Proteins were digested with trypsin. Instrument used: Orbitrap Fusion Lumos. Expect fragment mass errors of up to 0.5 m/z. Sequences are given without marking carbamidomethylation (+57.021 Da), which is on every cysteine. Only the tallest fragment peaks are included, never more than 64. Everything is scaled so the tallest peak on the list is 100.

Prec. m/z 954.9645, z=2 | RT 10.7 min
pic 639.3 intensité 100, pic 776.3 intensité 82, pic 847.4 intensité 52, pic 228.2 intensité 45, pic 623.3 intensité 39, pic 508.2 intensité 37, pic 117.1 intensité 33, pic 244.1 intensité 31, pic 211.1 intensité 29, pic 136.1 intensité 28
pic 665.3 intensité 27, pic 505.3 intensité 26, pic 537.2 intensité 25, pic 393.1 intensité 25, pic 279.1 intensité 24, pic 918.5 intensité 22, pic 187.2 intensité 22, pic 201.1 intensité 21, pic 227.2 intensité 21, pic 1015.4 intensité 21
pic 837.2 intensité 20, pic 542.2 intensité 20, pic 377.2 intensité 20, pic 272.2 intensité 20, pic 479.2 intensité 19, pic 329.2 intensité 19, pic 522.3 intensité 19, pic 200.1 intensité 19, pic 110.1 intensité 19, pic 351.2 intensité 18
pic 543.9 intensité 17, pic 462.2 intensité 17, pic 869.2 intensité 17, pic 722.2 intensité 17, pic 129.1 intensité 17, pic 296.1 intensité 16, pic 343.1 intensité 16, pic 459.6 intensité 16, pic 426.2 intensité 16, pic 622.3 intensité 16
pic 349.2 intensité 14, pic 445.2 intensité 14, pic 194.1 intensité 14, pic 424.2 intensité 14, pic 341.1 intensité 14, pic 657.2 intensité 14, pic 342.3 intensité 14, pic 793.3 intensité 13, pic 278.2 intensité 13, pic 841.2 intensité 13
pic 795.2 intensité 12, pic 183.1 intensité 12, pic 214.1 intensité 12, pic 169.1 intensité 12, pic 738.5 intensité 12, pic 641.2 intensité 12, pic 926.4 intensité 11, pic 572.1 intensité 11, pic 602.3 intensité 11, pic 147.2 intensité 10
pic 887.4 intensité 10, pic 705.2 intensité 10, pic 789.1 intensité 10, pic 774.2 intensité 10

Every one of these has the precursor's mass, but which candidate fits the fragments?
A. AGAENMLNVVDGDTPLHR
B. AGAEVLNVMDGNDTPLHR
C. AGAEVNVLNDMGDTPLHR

AGAEVNVLNDMGDTPLHR, candidate C. Ion matches (b and y): 8 for A, 6 for B and 10 for C.

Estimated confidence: 99%
Assigned peaks: 623.3 -> y5 | 505.3 -> y4-NH3 | 542.2 -> b6 | 329.2 -> b4 | 522.3 -> y4 | 200.1 -> b3 | 110.1 -> immonium H | 129.1 -> b2 | 795.2 -> y7 | 738.5 -> y6 | 641.2 -> b7 | 926.4 -> y8